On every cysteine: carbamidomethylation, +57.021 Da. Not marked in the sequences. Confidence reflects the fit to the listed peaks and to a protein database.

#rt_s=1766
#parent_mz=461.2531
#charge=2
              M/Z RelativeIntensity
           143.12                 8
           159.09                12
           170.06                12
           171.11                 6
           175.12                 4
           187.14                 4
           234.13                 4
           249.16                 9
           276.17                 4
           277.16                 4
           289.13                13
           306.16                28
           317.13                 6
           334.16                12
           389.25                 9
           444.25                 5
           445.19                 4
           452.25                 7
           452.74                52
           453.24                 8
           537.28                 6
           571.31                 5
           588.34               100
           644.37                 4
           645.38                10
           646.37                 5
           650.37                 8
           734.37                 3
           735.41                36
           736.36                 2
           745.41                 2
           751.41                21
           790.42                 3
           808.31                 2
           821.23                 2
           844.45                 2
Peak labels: {"y1": 175.12, "y2": 276.17, "y3": 389.25, "y5": 588.34, "y6": 735.41, "b2": 334.16, "y5-NH3": 571.31, "b3-NH3": 445.19, "a2": 306.16, "precursor-H2O²⁺": 452.25, "precursor-NH3²⁺": 452.74, "imm W": 159.09}
Matches:
1. WFQAITR | 99%
Modifications: none
Formula: C44H64N12O10
Calculated monoisotopic mass: 920.4868 Da
Error: +5.2 ppm
Cleavages seen: 5 of 6
Taxon: Actinidia chinensis
Precursor neutral mass: 920.492 Da

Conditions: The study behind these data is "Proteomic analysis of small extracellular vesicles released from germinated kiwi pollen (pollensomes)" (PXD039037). The analysed material came from Actinidia chinensis. The peptides come from proteins digested with trypsin. Instrument = TripleTOF 6600.